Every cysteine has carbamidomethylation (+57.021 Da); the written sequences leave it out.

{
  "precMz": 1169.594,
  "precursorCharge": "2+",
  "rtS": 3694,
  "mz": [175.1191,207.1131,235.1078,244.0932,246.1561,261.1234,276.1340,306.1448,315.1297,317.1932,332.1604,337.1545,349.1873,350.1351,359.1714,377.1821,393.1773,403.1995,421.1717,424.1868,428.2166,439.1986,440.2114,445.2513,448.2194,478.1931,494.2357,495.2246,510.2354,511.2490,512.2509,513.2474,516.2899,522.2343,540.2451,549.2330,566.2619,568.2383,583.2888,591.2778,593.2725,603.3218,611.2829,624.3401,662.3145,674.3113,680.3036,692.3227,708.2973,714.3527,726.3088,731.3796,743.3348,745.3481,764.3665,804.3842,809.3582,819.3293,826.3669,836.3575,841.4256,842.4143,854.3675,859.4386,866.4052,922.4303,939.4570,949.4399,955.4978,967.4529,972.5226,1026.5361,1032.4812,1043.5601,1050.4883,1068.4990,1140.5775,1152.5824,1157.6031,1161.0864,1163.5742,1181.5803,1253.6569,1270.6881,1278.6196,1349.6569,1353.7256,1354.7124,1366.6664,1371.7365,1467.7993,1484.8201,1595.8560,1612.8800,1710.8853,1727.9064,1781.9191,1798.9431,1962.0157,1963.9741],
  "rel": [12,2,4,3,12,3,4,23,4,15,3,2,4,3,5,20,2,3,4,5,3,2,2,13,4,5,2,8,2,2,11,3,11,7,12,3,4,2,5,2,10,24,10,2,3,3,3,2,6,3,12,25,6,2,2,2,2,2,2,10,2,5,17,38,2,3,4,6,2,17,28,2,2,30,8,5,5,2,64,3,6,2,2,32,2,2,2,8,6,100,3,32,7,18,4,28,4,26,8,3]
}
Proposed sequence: TGFAYADQITLNALQQSAQAAR - 0.99
Explained intensity: 90%
Bond coverage: 19 of 21
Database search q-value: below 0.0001
Taxon: Photorhabdus laumondii
Measured neutral mass: 2337.173 Da
Order not fixed by the main ion series: T1-F3
Labelled peaks: y1 (175.1191), internal-AY-CO (207.1131), internal-AY (235.1078), internal-DQ (244.0932), y2 (246.1561), internal-GFA (276.1340), b3 (306.1448), internal-ADQ (315.1297), y3 (317.1932), a4 (349.1873), internal-YAD (350.1351), b4-H2O (359.1714), b4 (377.1821), internal-AYAD (421.1717), internal-ADQI (428.2166), internal-GFAY (439.1986), y4 (445.2513), internal-YADQ (478.1931), a5 (512.2509), a5 iso1 (513.2474), y5 (516.2899), b5-H2O (522.2343), b5 (540.2451), a6 (583.2888), b6-H2O (593.2725), y6 (603.3218), b6 (611.2829), b7-H2O (708.2973), y7-NH3 (714.3527), b7 (726.3088), y7 (731.3796), a8 (826.3669), b8-H2O (836.3575), y8-H2O (841.4256), y8-NH3 (842.4143), b8 (854.3675), y8 (859.4386), a9 (939.4570), b9-H2O (949.4399), y9-NH3 (955.4978), b9 (967.4529), y9 (972.5226), y10-NH3 (1026.5361), y10 (1043.5601), b10-H2O (1050.4883), b10 (1068.4990), y11-NH3 (1140.5775), y11 (1157.6031), prec-NH3 2+ (1161.0864), b11-H2O (1163.5742), b11 (1181.5803), y12-NH3 (1253.6569), y12 (1270.6881), y13-H2O (1353.7256), y13-NH3 (1354.7124), b13 (1366.6664), y13 (1371.7365), y14-NH3 (1467.7993), y14 (1484.8201), y15-NH3 (1595.8560), y15 (1612.8800), y16-NH3 (1710.8853), y16 (1727.9064), y17-NH3 (1781.9191), y17 (1798.9431), y18 (1962.0157)

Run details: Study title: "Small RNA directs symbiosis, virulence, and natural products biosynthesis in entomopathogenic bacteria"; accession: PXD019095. Taxonomy: Photorhabdus laumondii. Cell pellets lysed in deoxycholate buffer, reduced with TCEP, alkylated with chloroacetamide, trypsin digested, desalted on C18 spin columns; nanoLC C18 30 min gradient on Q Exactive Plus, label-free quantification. Protease for the digest: trypsin.